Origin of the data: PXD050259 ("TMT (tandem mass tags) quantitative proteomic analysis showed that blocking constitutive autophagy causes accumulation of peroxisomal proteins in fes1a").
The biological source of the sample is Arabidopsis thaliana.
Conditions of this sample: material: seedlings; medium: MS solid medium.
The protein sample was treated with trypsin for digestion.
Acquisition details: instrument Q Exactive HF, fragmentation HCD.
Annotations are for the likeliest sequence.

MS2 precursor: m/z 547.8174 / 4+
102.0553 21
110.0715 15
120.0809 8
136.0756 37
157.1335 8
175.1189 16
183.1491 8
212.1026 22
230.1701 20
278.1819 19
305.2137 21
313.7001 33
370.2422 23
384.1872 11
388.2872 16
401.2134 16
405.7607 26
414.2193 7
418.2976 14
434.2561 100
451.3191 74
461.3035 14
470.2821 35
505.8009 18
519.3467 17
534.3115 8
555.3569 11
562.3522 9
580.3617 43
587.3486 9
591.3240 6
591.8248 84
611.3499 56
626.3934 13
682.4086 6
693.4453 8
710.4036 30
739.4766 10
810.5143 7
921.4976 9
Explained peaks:
  451.3191 y1
  580.3617 y2
  693.4453 y3
  418.2976 b1
  555.3569 b2
  278.1819 b2 2+
  626.3934 b3
  313.7001 b3 2+
  739.4766 b4
  370.2422 b4 2+
  810.5143 b5
  405.7607 b5 2+
  470.2821 b6 2+
  505.8009 b7 2+
  534.3115 b8 2+
  591.8248 b9 2+
  562.3522 y2-H2O
  102.0553 imm. E
  110.0715 imm. H
  305.2137 cleaved tag
First choice: [TMTpro]-IHALAEAGDIEALEK[TMTpro] (0.99)
Modifications: a TMTpro tag on the N-terminus and a TMTpro tag on K15
Elemental formula: C85[13C]14H164N20[15N]4O30
Precursor mass error: +0.4 ppm
Bonds covered: 12 of 14
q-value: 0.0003
Observed mass: 2187.240 Da
Stretches of unproven order: I10-A12